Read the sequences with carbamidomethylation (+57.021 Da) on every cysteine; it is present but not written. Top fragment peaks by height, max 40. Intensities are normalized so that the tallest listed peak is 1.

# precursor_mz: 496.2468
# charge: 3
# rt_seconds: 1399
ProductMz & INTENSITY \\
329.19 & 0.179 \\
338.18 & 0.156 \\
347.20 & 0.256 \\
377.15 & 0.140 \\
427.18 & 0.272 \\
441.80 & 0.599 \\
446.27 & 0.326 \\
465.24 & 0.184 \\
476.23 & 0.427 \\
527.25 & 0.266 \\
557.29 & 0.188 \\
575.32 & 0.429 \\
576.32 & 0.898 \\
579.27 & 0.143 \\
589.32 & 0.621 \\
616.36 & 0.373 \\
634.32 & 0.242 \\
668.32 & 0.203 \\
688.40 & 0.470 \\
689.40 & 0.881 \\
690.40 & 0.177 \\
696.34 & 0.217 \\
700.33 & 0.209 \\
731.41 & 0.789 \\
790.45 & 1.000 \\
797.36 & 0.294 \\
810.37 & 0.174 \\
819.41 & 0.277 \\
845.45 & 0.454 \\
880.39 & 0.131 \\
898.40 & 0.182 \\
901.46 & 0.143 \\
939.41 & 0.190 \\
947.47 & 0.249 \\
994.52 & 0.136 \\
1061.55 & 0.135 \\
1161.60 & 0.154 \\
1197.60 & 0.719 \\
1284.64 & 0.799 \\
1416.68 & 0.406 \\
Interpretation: AMSHIQETIEEAK [firm, 99%]
Modifications: none; Chemical formula: C62H103N17O23S; Calculated monoisotopic mass: 1485.7133 Da; Explained intensity: 37%; Bond coverage: 9 of 12; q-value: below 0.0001; From protein: Ribonuclease Y (rny, A5FNQ7); Protein positions: 170-182
Ion assignments:
329.19	y3-H2O
338.18	SHI internal
347.20	y3
427.18	b4
465.24	y8-H2O 2+
476.23	y4
589.32	y5
634.32	y11-NH3 2+
668.32	b6
797.36	b7
819.41	y7
880.39	b8-H2O
898.40	b8
947.47	y8
1197.60	y10
1284.64	y11

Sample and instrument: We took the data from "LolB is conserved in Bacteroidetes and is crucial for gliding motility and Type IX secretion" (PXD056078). The sample originates from Flavobacterium johnsoniae. Protease for the digest: trypsin. Tandem mass spectra were obtained on timsTOF Pro.